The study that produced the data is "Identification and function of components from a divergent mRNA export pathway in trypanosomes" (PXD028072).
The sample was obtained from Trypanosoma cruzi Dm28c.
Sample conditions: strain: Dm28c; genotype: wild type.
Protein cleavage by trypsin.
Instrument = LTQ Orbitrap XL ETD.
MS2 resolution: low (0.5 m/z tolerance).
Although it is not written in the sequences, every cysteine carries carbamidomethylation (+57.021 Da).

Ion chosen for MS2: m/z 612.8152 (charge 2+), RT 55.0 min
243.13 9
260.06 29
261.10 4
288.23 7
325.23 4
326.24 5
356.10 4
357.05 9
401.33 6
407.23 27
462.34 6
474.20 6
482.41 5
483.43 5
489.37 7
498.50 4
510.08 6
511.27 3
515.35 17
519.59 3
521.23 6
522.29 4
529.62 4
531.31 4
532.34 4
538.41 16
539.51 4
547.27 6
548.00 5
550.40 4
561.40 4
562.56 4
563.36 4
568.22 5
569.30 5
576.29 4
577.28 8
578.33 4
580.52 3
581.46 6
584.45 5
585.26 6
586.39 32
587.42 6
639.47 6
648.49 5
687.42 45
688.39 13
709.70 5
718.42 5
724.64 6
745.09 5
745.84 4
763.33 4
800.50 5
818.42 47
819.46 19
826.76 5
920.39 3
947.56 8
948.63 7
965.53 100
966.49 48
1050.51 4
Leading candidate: MQFMTANLIR
ID confidence: very strong
Mods: none
Elemental formula: C53H89N15O14S2
Monoisotopic mass: 1223.6155 Da
Mass error: +0.3 ppm
Cleavages seen: 8 of 9
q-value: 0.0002
Precursor neutral mass: 1223.616 Da
Peak annotations: 243.13 b2-NH3+, 260.06 b2+, 288.23 y2+, 401.33 y3+, 407.23 b3+, 515.35 y4+, 521.23 b4-NH3+, 538.41 y9-H2O++ or b4+, 586.39 y5+, 587.42 y5+ 13C, 687.42 y6+, 688.39 y6+ 13C, 800.50 y7-H2O+, 818.42 y7+, 819.46 y7+ 13C, 920.39 b8-NH3+, 947.56 y8-H2O+, 965.53 y8+, 966.49 y8+ 13C, 1050.51 b9+